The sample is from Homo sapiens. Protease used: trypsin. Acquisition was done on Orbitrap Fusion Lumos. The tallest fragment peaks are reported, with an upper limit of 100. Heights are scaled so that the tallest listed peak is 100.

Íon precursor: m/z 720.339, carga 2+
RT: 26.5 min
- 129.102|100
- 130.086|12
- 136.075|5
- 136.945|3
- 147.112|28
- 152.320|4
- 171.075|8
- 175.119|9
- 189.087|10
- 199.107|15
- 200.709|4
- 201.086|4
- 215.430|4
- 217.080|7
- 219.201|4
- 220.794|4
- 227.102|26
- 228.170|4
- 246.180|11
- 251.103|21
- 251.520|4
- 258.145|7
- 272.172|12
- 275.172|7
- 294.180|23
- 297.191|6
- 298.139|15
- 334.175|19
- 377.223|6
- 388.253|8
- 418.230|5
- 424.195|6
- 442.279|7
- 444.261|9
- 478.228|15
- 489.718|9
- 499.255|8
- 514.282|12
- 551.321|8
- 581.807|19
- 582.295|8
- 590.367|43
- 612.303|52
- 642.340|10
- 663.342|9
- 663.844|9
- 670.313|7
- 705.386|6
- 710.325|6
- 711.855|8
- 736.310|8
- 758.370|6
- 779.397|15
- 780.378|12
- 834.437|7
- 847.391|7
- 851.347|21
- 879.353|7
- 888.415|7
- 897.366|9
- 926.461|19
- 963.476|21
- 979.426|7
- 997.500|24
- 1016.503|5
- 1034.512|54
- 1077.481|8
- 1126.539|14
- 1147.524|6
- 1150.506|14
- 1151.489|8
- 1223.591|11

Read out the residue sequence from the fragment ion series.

Precursor neutral mass is 1438.663 Da (m/z 720.339, charge state 2+).

The y series is read from the C-terminus and starts from water plus a proton (19.018):
y1 147.112: +128.094 = K
y2 246.180: +99.068 = V
y3 377.223: +131.043 = M
y4 514.282: +137.059 = H
y5 642.340: +128.058 = Q
y6 779.397: +137.057 = H
y7 926.461: +147.064 = F
y8 997.500: +71.039 = A
y9 1126.539: +129.039 = E
y10 1223.591: +97.052 = P
Step from the last y ion to MH+: 216.08 = a gap that may be D + T, or E + S (this step gives no order)

That gives <gap 216.08>PEAFHQHMVK; these steps do not settle the rest.

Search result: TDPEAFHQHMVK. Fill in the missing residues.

216.08 Da is TD, whose residues add up to 216.075.
The peptide's calculated mass is 1438.666 Da.

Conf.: almost certain
Interpreted peaks: 129.102 = y1-H2O; 130.086 = y1-NH3; 147.112 = y1; 189.087 = a2; 217.080 = b2; 228.170 = y2-H2O; 246.180 = y2; 298.139 = int(PEA); 377.223 = y3; 499.255 = y8^2; 514.282 = y4; 612.303 = y10^2; 642.340 = y5; 710.325 = int(PEAFHQ); 779.397 = y6; 926.461 = y7; 997.500 = y8; 1126.539 = y9; 1223.591 = y10
Looks chimeric with: DYKAEEDPAKFK, charge 2, m/z 720.85; its peaks: 294.180 = y2; 478.228 = b4; 590.367 = y5; 705.386 = y6; 736.310 = b6; 834.437 = y7; 963.476 = y8; 1034.512 = y9; 1147.524 = b10